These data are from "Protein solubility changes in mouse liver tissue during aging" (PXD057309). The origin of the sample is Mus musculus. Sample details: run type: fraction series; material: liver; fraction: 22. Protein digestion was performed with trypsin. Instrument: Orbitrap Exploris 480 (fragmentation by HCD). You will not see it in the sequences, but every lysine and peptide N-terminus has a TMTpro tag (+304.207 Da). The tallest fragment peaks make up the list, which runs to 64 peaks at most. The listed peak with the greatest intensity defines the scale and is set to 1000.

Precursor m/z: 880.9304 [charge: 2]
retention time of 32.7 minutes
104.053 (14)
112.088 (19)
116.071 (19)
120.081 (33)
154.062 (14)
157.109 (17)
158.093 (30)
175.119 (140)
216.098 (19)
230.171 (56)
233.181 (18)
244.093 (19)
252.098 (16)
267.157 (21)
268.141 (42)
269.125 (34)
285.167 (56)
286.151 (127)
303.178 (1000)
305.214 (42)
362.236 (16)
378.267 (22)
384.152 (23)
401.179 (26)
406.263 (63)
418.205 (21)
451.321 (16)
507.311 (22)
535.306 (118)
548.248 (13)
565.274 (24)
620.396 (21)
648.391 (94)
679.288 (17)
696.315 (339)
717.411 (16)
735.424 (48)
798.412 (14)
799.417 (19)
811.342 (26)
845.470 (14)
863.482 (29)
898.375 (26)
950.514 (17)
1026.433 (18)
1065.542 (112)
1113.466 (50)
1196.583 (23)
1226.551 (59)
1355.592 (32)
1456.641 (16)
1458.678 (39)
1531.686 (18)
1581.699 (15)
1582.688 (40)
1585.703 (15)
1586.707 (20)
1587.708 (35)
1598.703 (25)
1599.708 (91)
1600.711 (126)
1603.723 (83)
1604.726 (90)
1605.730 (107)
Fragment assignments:
175.12	y(1) +R
303.18	y(2) +Q
418.21	y(3) +D
565.27	y(4) +F
696.32	y(5) +M
811.34	y(6) +D
898.38	y(7) +S
1026.43	y(8) +Q
1113.47	y(9) +S
1226.55	y(10) +L
1355.59	y(11) +E
406.26	b(1) +T
535.31	b(2) +E
648.39	b(3) +L
735.42	b(4) +S
863.48	b(5) +Q
950.51	b(6) +S
1065.54	b(7) +D
1196.58	b(8) +M
1458.68	b(10) +FD
157.11	y(1)-H2O
158.09	y(1)-NH3
285.17	y(2)-H2O
286.15	y(2)-NH3
401.18	y(3)-NH3
548.25	y(4)-NH3
679.29	y(5)-NH3
717.41	b(4)-H2O
845.47	b(5)-H2O
378.27	a(1)
507.31	a(2)
620.40	a(3)
216.10	internal SQ
244.09	internal DQ
104.05	immonium M
112.09	immonium R-NH3
120.08	immonium F
305.21	whole tag
Potential peptides:
1) TELSQSDMFDQR (99%)
Mods: only the fixed ones; Calculated monoisotopic mass: 1759.8372 Da; Precursor mass error: +5.2 ppm; Share of listed intensity explained: 74%; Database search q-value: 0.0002; From protein: Eukaryotic peptide chain release factor subunit 1 (Etf1, Q8BWY3); Organism: Mus musculus; Measured neutral mass: 1759.846 Da